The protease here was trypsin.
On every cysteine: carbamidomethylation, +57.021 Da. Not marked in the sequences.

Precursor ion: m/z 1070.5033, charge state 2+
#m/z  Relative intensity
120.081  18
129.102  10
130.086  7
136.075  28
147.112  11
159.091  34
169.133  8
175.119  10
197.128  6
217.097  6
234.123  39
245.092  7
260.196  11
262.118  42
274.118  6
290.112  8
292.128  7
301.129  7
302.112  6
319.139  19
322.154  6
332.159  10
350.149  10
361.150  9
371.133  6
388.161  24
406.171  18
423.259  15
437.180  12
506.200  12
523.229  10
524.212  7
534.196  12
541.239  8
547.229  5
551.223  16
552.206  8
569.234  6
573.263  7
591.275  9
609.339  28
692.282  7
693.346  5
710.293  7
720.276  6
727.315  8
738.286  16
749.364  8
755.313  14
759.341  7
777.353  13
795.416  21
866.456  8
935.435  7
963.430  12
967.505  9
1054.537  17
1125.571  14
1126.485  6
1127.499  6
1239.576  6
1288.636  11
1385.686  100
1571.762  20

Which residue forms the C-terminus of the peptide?
The residue is lysine (K).

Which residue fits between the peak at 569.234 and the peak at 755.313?
They sit 186.079 apart, and that matches tryptophan (W) (residue mass 186.079).

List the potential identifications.
- NFGSYWPYASTAWWYIK - secure, 99%

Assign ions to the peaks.
| m/z | ion |
|---|---|
| 147.11 | y1 |
| 260.20 | y2 |
| 423.26 | y3 |
| 609.34 | y4 |
| 795.42 | y5 |
| 866.46 | y6 |
| 967.51 | y7 |
| 1054.54 | y8 |
| 1125.57 | y9 |
| 1288.64 | y10 |
| 1385.69 | y11 |
| 693.35 | y11²⁺ |
| 1571.76 | y12 |
| 262.12 | b2 |
| 319.14 | b3 |
| 406.17 | b4 |
| 569.23 | b5 |
| 755.31 | b6 |
| 129.10 | y1-H2O |
| 130.09 | y1-NH3 |
| 245.09 | b2-NH3 |
| 301.13 | b3-H2O |
| 302.11 | b3-NH3 |
| 388.16 | b4-H2O |
| 551.22 | b5-H2O |
| 552.21 | b5-NH3 |
| 738.29 | b6-NH3 |
| 234.12 | a2 |
| 541.24 | a5 |
| 727.32 | a6 |
| 274.12 | int FGS-H2O |
| 292.13 | int FGS |
| 322.15 | int YW-CO |
| 332.16 | int PYA |
| 350.15 | int YW |
| 437.18 | int SYW |
| 591.28 | int PYASTA |
| 120.08 | immonium F |
| 136.08 | immonium Y |
| 159.09 | immonium W |

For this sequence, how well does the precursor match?
By calculation the m/z is 1070.5018, which means an error of +1.4 ppm.

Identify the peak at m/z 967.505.
Ion: y7. m/z: 967.505. Corresponds to the last 7 residues (TAWWYIK), charge 1+.

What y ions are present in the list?
y1, y2, y3, y4, y5, y6, y7, y8, y9, y10, y11 and y12.

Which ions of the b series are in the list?
b2, b3, b4, b5 and b6.